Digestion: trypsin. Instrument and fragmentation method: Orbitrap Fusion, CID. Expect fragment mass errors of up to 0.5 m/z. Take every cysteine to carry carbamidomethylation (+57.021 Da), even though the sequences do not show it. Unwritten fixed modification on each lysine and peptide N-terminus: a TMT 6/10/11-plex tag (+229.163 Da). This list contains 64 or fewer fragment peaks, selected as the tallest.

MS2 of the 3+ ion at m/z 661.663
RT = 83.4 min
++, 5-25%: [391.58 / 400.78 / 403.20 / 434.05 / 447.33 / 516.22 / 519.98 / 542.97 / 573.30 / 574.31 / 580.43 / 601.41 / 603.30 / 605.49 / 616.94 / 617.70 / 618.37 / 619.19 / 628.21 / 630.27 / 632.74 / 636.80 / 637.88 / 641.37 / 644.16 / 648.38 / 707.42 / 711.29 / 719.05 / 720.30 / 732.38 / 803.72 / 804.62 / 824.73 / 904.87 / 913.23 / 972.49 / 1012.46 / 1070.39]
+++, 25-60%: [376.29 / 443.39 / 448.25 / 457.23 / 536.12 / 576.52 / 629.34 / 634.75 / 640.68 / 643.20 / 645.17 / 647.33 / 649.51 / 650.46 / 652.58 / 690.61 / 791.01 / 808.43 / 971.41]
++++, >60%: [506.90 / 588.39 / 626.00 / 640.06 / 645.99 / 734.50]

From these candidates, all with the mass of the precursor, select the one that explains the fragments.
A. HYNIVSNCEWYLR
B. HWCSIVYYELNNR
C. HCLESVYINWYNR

HWCSIVYYELNNR, candidate B.

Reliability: 0.99
Peak annotations:
403.20 → y3+ +NNR
516.22 → y4+ +L
645.17 → y5+ +E
808.43 → y6+ +Y
971.41 → y7+ +Y
1070.39 → y8+ +V
536.12 → y8++
400.78 → b4++
913.23 → b5+ +I
457.23 → b5++
1012.46 → b6+ +V
506.90 → b6++
588.39 → b7++ +Y
734.50 → b9++ +YE
791.01 → b10++ +L
904.87 → b12++ +NN
972.49 → y7+ iso1